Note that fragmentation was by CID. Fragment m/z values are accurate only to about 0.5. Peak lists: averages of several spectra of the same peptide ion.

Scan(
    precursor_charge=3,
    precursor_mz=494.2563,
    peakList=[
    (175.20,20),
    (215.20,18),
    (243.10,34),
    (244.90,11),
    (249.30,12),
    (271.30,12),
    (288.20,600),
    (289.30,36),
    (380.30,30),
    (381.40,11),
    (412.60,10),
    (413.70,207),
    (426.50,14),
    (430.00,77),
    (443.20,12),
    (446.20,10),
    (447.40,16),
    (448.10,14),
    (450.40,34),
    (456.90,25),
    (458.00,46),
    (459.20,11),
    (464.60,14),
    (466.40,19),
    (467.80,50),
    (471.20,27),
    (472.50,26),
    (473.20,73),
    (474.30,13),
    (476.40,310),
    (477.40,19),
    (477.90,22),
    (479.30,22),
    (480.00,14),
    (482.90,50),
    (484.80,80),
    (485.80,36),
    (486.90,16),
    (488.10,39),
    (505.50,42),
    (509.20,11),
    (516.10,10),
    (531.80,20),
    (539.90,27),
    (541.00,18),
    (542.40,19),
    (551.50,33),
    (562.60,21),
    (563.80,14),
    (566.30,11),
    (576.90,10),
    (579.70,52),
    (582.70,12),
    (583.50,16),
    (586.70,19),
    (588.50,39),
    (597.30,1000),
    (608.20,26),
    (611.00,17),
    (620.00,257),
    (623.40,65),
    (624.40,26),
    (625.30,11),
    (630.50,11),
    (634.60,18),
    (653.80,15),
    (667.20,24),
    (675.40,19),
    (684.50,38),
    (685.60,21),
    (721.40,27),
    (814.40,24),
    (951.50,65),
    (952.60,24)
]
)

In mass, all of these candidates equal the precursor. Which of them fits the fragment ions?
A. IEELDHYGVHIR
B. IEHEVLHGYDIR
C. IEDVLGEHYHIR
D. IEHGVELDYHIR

B

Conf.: secure, 99%
Fragment ions:
mz,ion
175.20,y1
288.20,y2
623.40,y5
551.50,y9++
620.00,y10++
413.70,y10+++
684.50,y11++
243.10,b2
380.30,b3
608.20,b5
721.40,b6
430.00,b7++
539.90,b9++
597.30,b10++
381.40,b3 M+1
624.40,y5 M+1